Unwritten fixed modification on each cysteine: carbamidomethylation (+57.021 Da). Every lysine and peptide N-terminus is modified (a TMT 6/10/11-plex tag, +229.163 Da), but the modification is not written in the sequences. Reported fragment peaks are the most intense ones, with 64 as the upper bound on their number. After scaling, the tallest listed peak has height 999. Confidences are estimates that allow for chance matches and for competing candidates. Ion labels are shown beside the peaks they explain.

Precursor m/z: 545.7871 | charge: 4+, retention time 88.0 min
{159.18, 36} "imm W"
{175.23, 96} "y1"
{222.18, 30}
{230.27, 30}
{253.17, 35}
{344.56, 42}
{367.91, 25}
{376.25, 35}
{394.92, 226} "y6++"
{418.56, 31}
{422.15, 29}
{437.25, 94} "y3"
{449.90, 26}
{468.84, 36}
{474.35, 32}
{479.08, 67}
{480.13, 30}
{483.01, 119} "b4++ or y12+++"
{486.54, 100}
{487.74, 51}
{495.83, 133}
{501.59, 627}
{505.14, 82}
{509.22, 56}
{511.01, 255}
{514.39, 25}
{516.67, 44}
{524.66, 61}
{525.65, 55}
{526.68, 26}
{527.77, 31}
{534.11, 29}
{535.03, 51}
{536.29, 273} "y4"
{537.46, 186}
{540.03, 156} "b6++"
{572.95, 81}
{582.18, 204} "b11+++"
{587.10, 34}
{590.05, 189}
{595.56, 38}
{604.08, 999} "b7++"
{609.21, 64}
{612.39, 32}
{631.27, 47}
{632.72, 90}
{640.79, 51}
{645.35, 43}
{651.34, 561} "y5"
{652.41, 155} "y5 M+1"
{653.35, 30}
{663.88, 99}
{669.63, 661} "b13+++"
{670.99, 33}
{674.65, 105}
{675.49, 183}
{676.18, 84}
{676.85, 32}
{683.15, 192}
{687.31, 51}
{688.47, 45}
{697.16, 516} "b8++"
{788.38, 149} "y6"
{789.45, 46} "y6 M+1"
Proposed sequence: KFTEGGQWHDVFDR, probability 0.99
Mods: only the fixed ones
Molecular formula: C94[13C]8H148N24[15N]2O27
Precursor error: -1.1 ppm
Share of listed intensity explained: 53%
Cleavages seen: 7 of 13
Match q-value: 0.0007
Source protein: Ribose-phosphate pyrophosphokinase 4 (PAPYR_3596, A0ABQ8UP33)
Protein positions: 320-333
Taxon: Paratrimastix pyriformis
Measured neutral mass: 2179.119 Da

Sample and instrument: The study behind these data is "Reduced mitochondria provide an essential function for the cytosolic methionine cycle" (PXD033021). The sample was sourced from Paratrimastix pyriformis. The peptides result from digestion with trypsin. Fragmentation was carried out by CID, with Orbitrap Fusion as the instrument. MS2 resolution: low (0.5 m/z tolerance).